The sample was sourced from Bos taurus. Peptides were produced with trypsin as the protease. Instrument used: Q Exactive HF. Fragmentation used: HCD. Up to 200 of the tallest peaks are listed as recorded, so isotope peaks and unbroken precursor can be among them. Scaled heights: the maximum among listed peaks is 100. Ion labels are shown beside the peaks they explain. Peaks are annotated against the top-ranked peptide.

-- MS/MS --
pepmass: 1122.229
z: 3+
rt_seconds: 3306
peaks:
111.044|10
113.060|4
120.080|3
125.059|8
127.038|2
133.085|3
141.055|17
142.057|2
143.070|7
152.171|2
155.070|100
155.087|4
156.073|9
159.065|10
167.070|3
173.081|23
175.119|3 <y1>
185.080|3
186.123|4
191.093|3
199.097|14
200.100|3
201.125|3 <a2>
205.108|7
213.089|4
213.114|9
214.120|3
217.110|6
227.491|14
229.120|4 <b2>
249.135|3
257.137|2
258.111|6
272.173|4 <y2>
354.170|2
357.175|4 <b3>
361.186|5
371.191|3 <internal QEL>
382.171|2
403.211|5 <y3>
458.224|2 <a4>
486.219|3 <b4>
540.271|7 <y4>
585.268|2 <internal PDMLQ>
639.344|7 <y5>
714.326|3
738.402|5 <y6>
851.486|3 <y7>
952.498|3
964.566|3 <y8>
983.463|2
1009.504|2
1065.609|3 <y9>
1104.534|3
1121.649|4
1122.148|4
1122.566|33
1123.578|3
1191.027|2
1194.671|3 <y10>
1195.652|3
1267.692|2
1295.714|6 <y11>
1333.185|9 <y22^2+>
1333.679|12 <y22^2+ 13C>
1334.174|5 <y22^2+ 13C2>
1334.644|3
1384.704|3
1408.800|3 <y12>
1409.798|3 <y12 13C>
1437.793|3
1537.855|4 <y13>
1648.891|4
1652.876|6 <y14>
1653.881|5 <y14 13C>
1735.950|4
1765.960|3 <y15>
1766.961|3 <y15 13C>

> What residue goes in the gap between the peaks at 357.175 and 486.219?
gap=129.044; residue=glutamate (E); residue mass=129.043

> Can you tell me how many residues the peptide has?
It has 28 residues.

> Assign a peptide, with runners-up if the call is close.
VEQELTPDMLQEWLDELTETLLVVHMPR [0.99]

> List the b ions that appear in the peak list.
b2, b3 and b4.

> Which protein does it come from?
Antithrombin-III (SERPINC1, P41361), residues 328 to 355.

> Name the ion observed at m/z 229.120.
The m/z 229.120 peak is b2, meaning the first 2 residues (VE), charge 1+.